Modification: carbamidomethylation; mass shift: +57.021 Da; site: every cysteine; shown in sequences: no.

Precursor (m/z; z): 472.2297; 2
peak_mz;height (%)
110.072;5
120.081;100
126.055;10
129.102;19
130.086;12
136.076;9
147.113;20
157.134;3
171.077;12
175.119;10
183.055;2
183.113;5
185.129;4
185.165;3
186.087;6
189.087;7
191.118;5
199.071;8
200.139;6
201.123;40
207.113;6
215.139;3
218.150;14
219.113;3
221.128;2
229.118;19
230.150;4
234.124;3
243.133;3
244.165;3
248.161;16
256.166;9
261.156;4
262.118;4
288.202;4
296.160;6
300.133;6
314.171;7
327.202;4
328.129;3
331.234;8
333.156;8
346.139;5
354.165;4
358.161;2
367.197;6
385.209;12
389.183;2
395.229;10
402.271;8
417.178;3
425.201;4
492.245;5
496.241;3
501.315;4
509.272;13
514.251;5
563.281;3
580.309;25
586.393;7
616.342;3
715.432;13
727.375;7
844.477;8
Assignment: ESFANFTK
Match confidence: 99%
PTMs: none; Matched intensity: 50%; Bond coverage: 6 of 7; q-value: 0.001; Source protein: Uncharacterized protein LOC118279006 (LOC118279006, A0A9R0F3W3); Protein's organism: Spodoptera frugiperda; Observed mass: 942.445 Da
Annotated peaks: 120.08 F immonium, 580.31 y5, 147.11 y1, 129.10 y1-H2O, 248.16 y2, 509.27 y4, 130.09 y1-NH3, 395.23 y3, 199.07 b2-H2O, 333.16 int. FAN, 727.38 y6, 189.09 a2, 186.09 int. AN, 346.14 b3-H2O, 191.12 int. FA-CO, 492.25 y4-NH3, 230.15 y2-H2O, 262.12 int. NF, 563.28 y5-NH3, 219.11 int. FA, 234.12 int. NF-CO, 417.18 b4-H2O

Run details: Organisms in this study: Spodoptera frugiperda and Trichoplusia ni. Conditions of this sample: strain: Sf21; material: cells; extract: tryptic peptides, high pH reversed-phase prefractionated; method: MaxQuant Andromeda peak list, HCD FTMS. Protein cleavage by trypsin. These are deconvoluted peaks, so an ion of higher charge, the precursor included, can appear at its 1+ m/z.